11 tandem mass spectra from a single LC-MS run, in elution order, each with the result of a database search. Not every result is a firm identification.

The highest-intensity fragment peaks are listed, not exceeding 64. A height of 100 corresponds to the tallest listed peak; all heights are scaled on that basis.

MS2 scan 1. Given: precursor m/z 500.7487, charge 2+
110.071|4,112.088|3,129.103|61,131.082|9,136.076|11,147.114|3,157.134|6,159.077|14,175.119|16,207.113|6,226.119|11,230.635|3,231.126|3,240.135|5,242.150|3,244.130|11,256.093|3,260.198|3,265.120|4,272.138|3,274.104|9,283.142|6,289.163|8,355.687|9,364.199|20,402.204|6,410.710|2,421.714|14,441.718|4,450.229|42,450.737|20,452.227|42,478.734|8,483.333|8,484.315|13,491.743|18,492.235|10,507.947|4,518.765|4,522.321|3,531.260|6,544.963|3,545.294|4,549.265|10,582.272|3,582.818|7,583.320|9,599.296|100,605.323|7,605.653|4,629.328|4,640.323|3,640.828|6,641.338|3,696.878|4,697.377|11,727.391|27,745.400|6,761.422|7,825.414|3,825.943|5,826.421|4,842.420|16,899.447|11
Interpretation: TGDKFYNR (0.99)
Formula: C44H65N13O14
Mass error: +5.4 ppm
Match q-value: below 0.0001
From protein: DNA-directed RNA polymerase subunit beta (rpoB, Q727C7)
Assignments:
599.296,y4
452.227,y3
450.229,y7^2
727.391,y5
364.199,y5^2
491.743,prec-18^2
842.420,y6
175.119,y1
421.714,y6^2
159.077,b2
136.076,imm. Y
244.130,internal DK
899.447,y7
492.235,prec-17^2
549.265,b5
274.104,b3
131.082,a2
355.687,y5-17^2
289.163,y2
402.204,b4
531.260,b5-18
112.088,imm. R-17
582.272,y4-17
272.138,y2-17
256.093,b3-18

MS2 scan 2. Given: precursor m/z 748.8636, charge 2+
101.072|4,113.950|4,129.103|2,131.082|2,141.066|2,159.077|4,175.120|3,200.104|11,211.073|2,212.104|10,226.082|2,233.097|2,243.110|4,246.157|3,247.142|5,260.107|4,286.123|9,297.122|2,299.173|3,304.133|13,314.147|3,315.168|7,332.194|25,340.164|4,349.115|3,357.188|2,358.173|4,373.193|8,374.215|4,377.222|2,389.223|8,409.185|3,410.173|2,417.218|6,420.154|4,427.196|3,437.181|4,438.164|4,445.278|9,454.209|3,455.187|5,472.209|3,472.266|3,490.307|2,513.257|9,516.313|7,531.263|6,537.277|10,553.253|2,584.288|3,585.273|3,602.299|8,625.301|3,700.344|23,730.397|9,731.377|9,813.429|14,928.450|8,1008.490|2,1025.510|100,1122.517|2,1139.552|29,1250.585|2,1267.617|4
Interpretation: GTAQNPDIYYQAR (0.99)
Formula: C65H97N19O22
Mass error: +4.7 ppm
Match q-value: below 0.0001
From protein: Pyruvate:ferredoxin oxidoreductase (poR, Q726T1)
Assignments:
1025.510,y8
1139.552,y9
700.344,y5
813.429,y6
200.104,internal AQ
212.104,b3-18
537.277,y4
513.257,y8^2
928.450,y7
455.187,b5-17
340.164,b4-18
358.173,b4
374.215,y3
243.110,internal QN
159.077,b2
1267.617,y10
101.072,imm. Q
175.120,y1
314.147,internal AQN
625.301,y10-18^2
454.209,b5-18
246.157,y2
141.066,b2-18
1250.585,y10-17
1008.490,y8-17
131.082,a2
357.188,y3-17
1122.517,y9-17

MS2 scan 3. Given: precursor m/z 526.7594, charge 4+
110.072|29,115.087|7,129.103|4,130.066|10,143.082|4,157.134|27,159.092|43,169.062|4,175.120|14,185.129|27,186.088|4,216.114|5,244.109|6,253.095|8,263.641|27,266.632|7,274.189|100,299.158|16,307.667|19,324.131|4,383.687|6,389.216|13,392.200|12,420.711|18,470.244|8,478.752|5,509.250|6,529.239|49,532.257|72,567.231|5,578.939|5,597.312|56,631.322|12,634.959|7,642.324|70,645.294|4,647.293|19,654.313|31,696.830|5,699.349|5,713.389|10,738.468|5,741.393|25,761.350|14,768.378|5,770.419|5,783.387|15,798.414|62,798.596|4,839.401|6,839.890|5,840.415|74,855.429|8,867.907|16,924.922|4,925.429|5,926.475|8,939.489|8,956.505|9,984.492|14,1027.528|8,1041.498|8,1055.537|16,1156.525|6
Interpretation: LAANGGVEVHDWSHVPMER (0.99)
Formula: C91H138N28O28S
Mass error: +6.1 ppm
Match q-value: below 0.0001
From protein: Rhodanese-like domain protein (DVU_1368, Q72CB5)
Assignments:
532.257,y4
159.092,imm. W
110.072,imm. H
185.129,b2
157.134,a2
647.293,y10^2
867.907,y15^2
761.350,y12^2
175.120,y1
631.322,y5
855.429,y7
1041.498,y8
266.632,y4^2
839.401,y14^2
1156.525,y9
578.939,y15^3
696.830,y11^2
768.378,y6
925.429,y16^2 isotope
924.922,y16^2
Probably mixed in: AARDDIVGWAHDVR [z=3] - b2 143.082, y2 274.189, y3 389.216, b5 529.239, y5 597.312, b6 642.324, b7 741.393, y6 783.387, b8 798.414, y7 840.415, y8 939.489, b9 984.492, b10 1055.537

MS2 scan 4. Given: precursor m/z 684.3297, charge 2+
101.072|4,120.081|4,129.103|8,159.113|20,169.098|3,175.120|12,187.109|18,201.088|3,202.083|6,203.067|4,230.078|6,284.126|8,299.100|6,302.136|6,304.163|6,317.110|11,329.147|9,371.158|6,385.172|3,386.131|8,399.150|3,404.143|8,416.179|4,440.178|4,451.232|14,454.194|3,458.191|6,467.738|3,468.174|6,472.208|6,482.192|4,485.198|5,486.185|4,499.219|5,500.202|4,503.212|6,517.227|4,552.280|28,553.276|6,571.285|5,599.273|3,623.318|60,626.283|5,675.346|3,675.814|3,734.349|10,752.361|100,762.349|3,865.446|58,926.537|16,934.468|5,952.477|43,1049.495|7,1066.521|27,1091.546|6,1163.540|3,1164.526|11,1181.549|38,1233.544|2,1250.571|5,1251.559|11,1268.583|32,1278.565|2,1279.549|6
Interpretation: VSDNSLEATFER (0.99)
Formula: C57H90N16O23
Mass error: +6.1 ppm
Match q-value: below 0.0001
From protein: A-type ATP synthase subunit E (atpE, Q6LYF0)
Assignments:
752.361,y6
623.318,y5
865.446,y7
952.477,y8
1181.549,y10
1268.583,y11
552.280,y4
1066.521,y9
159.113,a2
187.109,b2
451.232,y3
175.120,y1
317.110,internal SDN
1251.559,y11-17
1164.526,y10-17
734.349,y6-18
284.126,b3-18
404.143,internal SDNS
1049.495,y9-17
302.136,b3
299.100,internal SDN-18
304.163,y2
503.212,b5
230.078,internal DN
202.083,internal NS
1250.571,y11-18
934.468,y8-18
626.283,y11-17^2
485.198,b5-18
486.185,b5-17
203.067,internal SD
416.179,b4
120.081,imm. F
169.098,b2-18
599.273,b6-17
201.088,internal EA
675.814,prec-17^2
399.150,b4-17
1163.540,y10-18
467.738,y8-18^2

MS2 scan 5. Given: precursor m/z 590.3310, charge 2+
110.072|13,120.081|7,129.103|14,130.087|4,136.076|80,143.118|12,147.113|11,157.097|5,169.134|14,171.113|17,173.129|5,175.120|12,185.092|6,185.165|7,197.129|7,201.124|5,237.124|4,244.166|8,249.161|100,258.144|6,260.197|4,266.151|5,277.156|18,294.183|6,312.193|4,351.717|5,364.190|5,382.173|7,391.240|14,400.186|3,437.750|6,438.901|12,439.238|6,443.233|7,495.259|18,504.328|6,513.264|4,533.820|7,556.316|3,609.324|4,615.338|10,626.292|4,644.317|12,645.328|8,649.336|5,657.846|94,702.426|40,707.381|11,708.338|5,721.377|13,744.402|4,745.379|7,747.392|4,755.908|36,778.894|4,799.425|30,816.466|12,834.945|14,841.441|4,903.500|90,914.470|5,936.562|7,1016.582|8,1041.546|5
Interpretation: YISNPTIMLK (0.99)
Formula: C54H90N12O15S
Mass error: +8.9 ppm
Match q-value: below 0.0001
From protein: DNA-directed RNA polymerase subunit Rpo11 (rpo11, Q6M0K9)
Assignments:
249.161,a2
903.500,y8
136.076,imm. Y
702.426,y6
277.156,b2
391.240,y3
129.103,y1-18
816.466,y7
147.113,y1
1016.582,y9
443.233,internal PTIM
504.328,y4
294.183,y5-18^2
351.717,y6^2
173.129,internal IS-28
201.124,internal IS
364.190,b3
312.193,internal PTI
130.087,y1-17
260.197,y2
556.316,internal PTIML
400.186,internal SNPT

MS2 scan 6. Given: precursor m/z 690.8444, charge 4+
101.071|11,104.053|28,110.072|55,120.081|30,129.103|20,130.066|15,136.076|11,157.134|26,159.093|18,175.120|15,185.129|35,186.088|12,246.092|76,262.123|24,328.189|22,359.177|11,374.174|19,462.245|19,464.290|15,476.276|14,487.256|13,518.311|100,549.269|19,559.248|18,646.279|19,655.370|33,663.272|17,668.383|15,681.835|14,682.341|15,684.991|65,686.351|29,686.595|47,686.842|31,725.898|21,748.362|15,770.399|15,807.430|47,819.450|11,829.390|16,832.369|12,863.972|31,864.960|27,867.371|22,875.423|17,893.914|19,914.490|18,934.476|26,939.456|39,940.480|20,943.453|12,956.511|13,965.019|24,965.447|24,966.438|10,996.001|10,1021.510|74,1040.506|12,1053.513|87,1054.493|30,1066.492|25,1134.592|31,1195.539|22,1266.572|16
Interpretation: RTDADSWTVVNRYNAAGLDHPVFR (0.90)
Formula: C121H182N38O37
Mass error: -1.6 ppm
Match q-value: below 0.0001
From protein: Protein DVU_0535 (DVU_0535, P33389)
Assignments:
518.311,y4
1053.513,b19^2
110.072,imm. H
686.595,prec-17^4
939.456,b17^2
655.370,y5
686.842,prec-17^4 isotope
120.081,imm. F
686.351,prec-18^4
864.960,y15^2
965.019,y17^2
328.189,y5^2
646.279,b6
462.245,y8-17^2
159.093,imm. W
914.490,y16^2
559.248,b5
875.423,b15^2
770.399,y6
175.120,y1
748.362,b20^3
956.511,y17-17^2
832.369,b7
186.088,internal NA
136.076,imm. Y
996.001,b18^2
Probably mixed in: MNISDETISELK [z=2] - b2 246.092, b3 359.177, y4 476.276, y7 819.450, y8 934.476, y9 1021.510, y10 1134.592

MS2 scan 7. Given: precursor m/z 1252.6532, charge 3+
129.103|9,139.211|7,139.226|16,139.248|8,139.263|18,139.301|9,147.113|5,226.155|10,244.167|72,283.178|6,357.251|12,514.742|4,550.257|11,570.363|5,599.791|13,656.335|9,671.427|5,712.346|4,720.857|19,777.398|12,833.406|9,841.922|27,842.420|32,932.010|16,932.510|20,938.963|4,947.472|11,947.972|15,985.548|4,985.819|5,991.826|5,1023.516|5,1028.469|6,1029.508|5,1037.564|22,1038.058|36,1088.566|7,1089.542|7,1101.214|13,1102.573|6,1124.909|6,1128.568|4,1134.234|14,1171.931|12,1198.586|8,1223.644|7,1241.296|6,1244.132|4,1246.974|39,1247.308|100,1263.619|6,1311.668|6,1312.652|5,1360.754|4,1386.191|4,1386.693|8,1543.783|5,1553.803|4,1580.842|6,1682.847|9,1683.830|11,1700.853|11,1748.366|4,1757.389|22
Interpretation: QSGGRGQYGHAVIEIEPNPGKGYEFVNSITGGVIPK (0.90)
Formula: C167H259N47O52
Mass error: +8.3 ppm
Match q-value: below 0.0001
From protein: Elongation factor G (fusA, Q72CI3)
Assignments:
1247.308,prec-17^3 isotope
244.167,y2
1246.974,prec-17^3
1038.058,y20^2 isotope
842.420,b16^2 isotope
841.922,b16^2
1037.564,y20^2
932.510,y18^2 isotope
720.857,b14^2
932.010,y18^2
947.972,b18^2 isotope
599.791,b12^2
357.251,y3
777.398,b15^2
947.472,b18^2
550.257,b11^2
226.155,y2-18
129.103,y1-18
656.335,b13^2
833.406,b16-17^2
1682.847,b16
1386.693,b26^2 isotope
1198.586,b12
1088.566,b21^2
1311.668,b13
1580.842,y15
283.178,internal PGK
1028.469,b10
147.113,y1
570.363,y6
1553.803,b15
938.963,b18-17^2
1748.366,b34-17^2
514.742,b10^2
1360.754,y13
712.346,b14-17^2
1386.191,b26^2

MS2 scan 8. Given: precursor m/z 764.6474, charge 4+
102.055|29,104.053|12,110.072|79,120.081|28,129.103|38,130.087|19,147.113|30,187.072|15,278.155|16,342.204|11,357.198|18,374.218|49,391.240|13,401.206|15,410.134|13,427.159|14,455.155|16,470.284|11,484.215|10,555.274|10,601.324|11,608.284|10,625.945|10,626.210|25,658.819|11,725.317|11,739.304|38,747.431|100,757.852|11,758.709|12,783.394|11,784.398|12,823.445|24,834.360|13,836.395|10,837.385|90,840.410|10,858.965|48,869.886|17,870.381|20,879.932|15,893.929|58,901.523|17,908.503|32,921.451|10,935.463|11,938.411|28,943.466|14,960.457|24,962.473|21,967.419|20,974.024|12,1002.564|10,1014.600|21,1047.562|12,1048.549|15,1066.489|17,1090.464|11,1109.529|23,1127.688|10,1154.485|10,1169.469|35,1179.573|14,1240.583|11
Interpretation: FTTRNNVEFMVADEASLKALKEDLASR (0.60)
Assignments:
858.965,y16^2
908.503,y17^2
102.055,imm. E
120.081,imm. F
823.445,y15^2
962.473,b8
401.206,y7-17^2
104.053,imm. M
1047.562,y19^2
974.024,y18^2
1240.583,b10
555.274,b9^2
1002.564,y9

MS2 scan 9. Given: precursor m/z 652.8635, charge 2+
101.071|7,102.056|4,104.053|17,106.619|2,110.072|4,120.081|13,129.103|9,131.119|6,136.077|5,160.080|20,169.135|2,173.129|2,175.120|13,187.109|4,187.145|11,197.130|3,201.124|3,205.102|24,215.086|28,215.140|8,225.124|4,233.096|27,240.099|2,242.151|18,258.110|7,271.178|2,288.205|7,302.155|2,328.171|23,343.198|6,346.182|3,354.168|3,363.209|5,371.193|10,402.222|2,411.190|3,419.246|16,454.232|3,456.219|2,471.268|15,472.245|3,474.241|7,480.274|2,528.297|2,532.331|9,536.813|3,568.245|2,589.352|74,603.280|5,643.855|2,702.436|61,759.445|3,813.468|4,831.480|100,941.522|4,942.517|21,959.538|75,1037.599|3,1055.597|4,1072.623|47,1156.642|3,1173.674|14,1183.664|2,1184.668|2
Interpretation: MTLQELGLMLR (0.99)
Formula: C56H101N15O16S2
Mass error: +10.1 ppm
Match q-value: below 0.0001
From protein: Cytoskeleton protein RodZ-like C-terminal domain-containing protein (DVU_1900, Q72AU0)
Assignments:
831.480,y7
959.538,y8
589.352,y5
702.436,y6
1072.623,y9
215.086,b2-18
233.096,b2
205.102,a2
328.171,b3-18
942.517,y8-17
242.151,internal LQ
104.053,imm. M
419.246,y3
471.268,y8-18^2
1173.674,y10
175.120,y1
187.145,internal TL-28
371.193,internal LQE
532.331,y4
215.140,internal TL
288.205,y2
258.110,internal QE
101.071,imm. Q
474.241,b4
343.198,internal TLQ
603.280,b5
813.468,y7-18
941.522,y8-18
102.056,imm. E
1055.597,y9-17
536.813,y9^2
346.182,b3
197.130,internal TL-18
472.245,internal TLQE
1156.642,y10-17
480.274,y8^2
240.099,internal QE-18
402.222,y3-17
302.155,internal GLM
643.855,prec-18^2
271.178,y2-17
528.297,y9-17^2

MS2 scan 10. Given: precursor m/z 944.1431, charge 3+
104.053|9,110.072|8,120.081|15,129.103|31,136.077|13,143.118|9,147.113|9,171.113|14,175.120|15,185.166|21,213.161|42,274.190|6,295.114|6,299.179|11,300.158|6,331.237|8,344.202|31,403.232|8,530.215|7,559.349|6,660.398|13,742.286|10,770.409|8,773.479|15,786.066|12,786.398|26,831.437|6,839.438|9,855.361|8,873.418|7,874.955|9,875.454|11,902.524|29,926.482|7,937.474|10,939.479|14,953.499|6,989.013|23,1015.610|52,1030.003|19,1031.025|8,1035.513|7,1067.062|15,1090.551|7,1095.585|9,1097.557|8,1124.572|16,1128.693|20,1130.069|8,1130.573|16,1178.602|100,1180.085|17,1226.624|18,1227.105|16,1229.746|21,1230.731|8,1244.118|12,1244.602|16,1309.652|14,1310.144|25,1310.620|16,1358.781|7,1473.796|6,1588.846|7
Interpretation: IVMMPSINAANLALWDERGVMDEVR (0.90)
Formula: C122H200N34O37S3
Mass error: +3.5 ppm
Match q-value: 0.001
From protein: Glycosyl transferase, group 1/2 family protein (DVU_2993, Q726W3)
Assignments:
1178.602,y21^2
213.161,b2
344.202,b3
1310.144,y23^2 isotope
185.166,a2
1030.003,y18^2
1124.572,b11-18
1130.573,y20^2 isotope
175.120,y1
1309.652,y23^2
939.479,b9-18
1244.118,y22^2
937.474,y16^2
104.053,imm. M
403.232,y3
1130.069,y20^2
1090.551,y9
274.190,y2
Probably mixed in: VAEDDETILELTDIAIK [z=2] - y1 147.113, b2 171.113, b3 300.158, y3 331.237, b5 530.215, y5 559.349, y6 660.398, y7 773.479, y8 902.524, y9 1015.610, y10 1128.693, y11 1229.746, y12 1358.781, y14 1588.846

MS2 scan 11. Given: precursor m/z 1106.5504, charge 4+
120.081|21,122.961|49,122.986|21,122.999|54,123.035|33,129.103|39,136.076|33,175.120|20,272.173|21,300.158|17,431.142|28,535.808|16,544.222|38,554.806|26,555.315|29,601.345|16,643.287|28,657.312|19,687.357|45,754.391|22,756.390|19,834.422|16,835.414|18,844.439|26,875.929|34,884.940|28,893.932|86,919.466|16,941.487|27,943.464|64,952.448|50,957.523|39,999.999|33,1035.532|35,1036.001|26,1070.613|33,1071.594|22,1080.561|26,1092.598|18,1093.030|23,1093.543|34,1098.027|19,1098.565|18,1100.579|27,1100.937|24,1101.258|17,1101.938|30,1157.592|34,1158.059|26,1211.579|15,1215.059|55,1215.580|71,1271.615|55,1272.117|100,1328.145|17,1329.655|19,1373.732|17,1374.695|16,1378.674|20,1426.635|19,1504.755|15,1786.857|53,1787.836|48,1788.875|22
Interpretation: GGEPPHVAVLLSTDMYTLIDEDAIVPYDSIMKPEEMAFTK (0.90)
Formula: C198H308N44O64S3
Mass error: +8.2 ppm
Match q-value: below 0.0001
From protein: ABC transporter, periplasmic substrate-binding protein (DVU_3162, Q725I7)
Assignments:
1272.117,y22^2 isotope
893.932,y15^2
943.464,y16^2
1271.615,y22^2
1215.059,y21^2
1786.857,y15
952.448,y8
687.357,b14^2
957.523,b10
129.103,y1-18
1035.532,y18^2
875.929,b17-18^2
136.076,imm. Y
1070.613,b11
999.999,y17^2
431.142,internal DEDA
884.940,b17^2
941.487,b18^2
1080.561,y9
844.439,b9
1093.030,y19^2
120.081,imm. F
1378.674,y24^2
1328.145,y23^2
300.158,internal DAI
1373.732,b14
919.466,y24^3
834.422,b16^2
535.808,b11^2
1504.755,b15
1211.579,y10

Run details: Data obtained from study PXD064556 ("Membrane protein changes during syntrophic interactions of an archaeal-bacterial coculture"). The study's record names Nitratidesulfovibrio vulgaris str. Hildenborough and Methanococcus maripaludis S2. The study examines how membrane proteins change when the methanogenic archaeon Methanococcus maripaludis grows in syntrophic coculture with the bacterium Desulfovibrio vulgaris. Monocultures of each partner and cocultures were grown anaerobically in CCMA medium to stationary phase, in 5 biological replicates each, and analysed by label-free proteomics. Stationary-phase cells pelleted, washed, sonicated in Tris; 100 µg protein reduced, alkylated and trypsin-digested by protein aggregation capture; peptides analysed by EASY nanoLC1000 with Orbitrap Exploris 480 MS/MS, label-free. Recorded for this sample: material: whole cells; medium: CCMA medium, anaerobic, 37 °C; time: stationary phase. Cleavage enzyme: trypsin. Instrument: Orbitrap Exploris 480; fragmentation: HCD.